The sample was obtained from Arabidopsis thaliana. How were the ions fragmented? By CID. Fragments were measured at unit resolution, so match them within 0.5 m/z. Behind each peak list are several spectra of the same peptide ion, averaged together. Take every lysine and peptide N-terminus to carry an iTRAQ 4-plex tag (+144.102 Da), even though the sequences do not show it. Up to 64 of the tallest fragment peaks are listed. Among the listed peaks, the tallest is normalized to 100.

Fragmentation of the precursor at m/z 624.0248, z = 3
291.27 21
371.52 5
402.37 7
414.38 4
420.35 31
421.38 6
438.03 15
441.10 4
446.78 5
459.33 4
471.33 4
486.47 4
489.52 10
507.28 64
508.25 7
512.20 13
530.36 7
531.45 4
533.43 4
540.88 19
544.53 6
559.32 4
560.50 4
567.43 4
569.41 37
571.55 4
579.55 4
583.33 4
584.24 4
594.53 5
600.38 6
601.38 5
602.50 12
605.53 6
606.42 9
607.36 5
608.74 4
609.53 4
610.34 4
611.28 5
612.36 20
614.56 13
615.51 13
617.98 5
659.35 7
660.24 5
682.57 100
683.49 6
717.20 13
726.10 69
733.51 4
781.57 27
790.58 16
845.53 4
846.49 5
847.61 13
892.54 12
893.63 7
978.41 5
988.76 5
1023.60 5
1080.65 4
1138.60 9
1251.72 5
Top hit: LITYGTVMGGLLSEK
Est. probability: 99%
Molecular formula: C79[13C]6H144N18[15N]2O24S; Calculated monoisotopic mass: 1869.0525 Da; Bond coverage: 7 of 14
Fragment matches:
291.27 21 y(1)
371.52 5 unknown
402.37 7 y(2)-H2O
414.38 4 unknown
420.35 31 y(2)
421.38 6 y(2) 13C
438.03 15 b(7)-H2O²⁺
441.10 4 unknown
446.78 5 b(7)²⁺
459.33 4 unknown
471.33 4 unknown
486.47 4 unknown
489.52 10 unknown
507.28 64 y(3)
508.25 7 y(3) 13C
512.20 13 b(8)²⁺
530.36 7 unknown
531.45 4 unknown
533.43 4 unknown
540.88 19 b(9)²⁺
544.53 6 unknown
559.32 4 unknown
560.50 4 unknown
567.43 4 unknown
569.41 37 b(10)²⁺
571.55 4 unknown
579.55 4 unknown
583.33 4 unknown
584.24 4 unknown
594.53 5 unknown
600.38 6 unknown
601.38 5 unknown
602.50 12 y(4)-H2O
605.53 6 unknown
606.42 9 unknown
607.36 5 unknown
608.74 4 unknown
609.53 4 unknown
610.34 4 unknown
611.28 5 unknown
612.36 20 unknown
614.56 13 unknown
615.51 13 unknown
617.98 5 unknown
659.35 7 unknown
660.24 5 unknown
682.57 100 b(12)²⁺
683.49 6 unknown
717.20 13 b(13)-H2O²⁺
726.10 69 b(13)²⁺
733.51 4 y(5)
781.57 27 b(14)-H2O²⁺
790.58 16 y(6)
845.53 4 unknown
846.49 5 unknown
847.61 13 y(7)
892.54 12 b(7)
893.63 7 b(7) 13C
978.41 5 unknown
988.76 5 unknown
1023.60 5 b(8)
1080.65 4 b(9)
1138.60 9 unknown
1251.72 5 unknown